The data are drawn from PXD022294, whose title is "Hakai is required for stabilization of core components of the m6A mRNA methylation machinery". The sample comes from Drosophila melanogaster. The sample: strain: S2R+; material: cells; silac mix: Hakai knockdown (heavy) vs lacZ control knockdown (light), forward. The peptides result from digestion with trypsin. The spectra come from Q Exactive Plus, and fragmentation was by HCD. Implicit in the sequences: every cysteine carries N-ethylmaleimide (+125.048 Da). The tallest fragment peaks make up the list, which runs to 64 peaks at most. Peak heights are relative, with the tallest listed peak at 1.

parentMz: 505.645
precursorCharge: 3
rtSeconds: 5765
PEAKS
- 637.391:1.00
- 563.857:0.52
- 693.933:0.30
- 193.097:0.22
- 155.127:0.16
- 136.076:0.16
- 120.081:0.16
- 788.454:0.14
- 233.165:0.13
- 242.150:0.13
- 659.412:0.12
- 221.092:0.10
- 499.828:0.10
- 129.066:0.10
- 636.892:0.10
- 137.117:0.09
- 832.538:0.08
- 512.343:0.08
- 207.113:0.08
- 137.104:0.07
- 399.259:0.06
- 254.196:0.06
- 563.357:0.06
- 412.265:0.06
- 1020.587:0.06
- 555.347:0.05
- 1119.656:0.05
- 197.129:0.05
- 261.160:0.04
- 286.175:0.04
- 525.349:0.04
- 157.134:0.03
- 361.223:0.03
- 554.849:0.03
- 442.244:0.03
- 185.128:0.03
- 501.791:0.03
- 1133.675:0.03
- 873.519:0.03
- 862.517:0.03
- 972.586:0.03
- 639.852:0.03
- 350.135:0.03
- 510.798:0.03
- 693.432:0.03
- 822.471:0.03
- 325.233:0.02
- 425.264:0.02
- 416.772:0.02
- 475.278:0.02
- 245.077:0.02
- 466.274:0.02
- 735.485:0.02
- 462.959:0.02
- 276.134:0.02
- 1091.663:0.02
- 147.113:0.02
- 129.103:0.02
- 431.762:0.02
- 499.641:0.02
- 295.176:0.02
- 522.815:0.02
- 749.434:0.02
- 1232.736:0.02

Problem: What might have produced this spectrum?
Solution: GALFQR(+10.01)PPLISAVK(+8.01) (0.99)

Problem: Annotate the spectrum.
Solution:
mz,ion
120.081,imm F
129.066,b2
137.117,y1-H2O
155.127,y1
157.134,internal AL-CO
185.128,internal AL
233.165,internal LF-CO
242.150,b3
254.196,y2
261.160,internal LF
276.134,internal FQ
295.176,internal QR(+10.01)
325.233,y3
361.223,internal R(+10.01)PP
412.265,y4
416.772,y8^2
425.264,y11^3
442.244,internal FQR(+10.01)
462.959,y12^3
499.641,parent-H2O^3
499.828,y9^2
525.349,y5
554.849,y10-H2O^2
555.347,y10-NH3^2
563.857,y10^2
637.391,y11^2
693.933,y12^2
735.485,y7
832.538,y8